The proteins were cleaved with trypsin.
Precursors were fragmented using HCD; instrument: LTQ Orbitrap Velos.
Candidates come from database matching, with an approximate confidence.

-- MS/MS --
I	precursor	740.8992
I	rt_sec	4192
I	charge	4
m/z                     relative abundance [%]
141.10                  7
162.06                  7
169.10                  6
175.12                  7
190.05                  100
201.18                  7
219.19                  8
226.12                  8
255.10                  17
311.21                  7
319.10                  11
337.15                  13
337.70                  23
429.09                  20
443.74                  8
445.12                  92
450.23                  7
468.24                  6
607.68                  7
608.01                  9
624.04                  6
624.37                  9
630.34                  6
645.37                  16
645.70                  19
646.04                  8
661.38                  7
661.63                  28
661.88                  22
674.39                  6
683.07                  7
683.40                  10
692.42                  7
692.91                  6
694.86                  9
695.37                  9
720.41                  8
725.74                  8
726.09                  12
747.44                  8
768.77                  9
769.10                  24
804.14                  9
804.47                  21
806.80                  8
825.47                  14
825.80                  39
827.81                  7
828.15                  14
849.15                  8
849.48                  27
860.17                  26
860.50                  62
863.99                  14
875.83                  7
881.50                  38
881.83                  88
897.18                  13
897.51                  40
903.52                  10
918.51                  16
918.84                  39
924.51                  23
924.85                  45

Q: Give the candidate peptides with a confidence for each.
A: [Acetyl]-M[Oxidation]EPAGLEQILK[iTRAQ8plex]ELLM[Oxidation]PDTERIR
Confidence: 0.99
Close rivals: -

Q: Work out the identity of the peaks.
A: 162.06: a1; 175.12: y1; 190.05: b1; 226.12: internal PAG; 255.10: b2-CH4SO; 319.10: b2; 337.70: y5(2+); 443.74: y7(2+); 468.24: internal PAGLE; 607.68: y12(3+); 608.01: y12(3+) M+1; 630.34: y10(2+); 645.37: y13(3+); 645.70: y13(3+) M+1; 646.04: y13(3+) M+2; 661.38: y20(4+); 674.39: y5; 683.07: y14(3+); 683.40: y14(3+) M+1; 694.86: y11(2+); 695.37: y11(2+) M+1; 768.77: y16(3+); 769.10: y16(3+) M+1; 825.47: y18(3+); 825.80: y18(3+) M+1; 849.15: y19(3+); 881.50: y20(3+); 881.83: y20(3+) M+1; 924.51: y21(3+); 924.85: y21(3+) M+1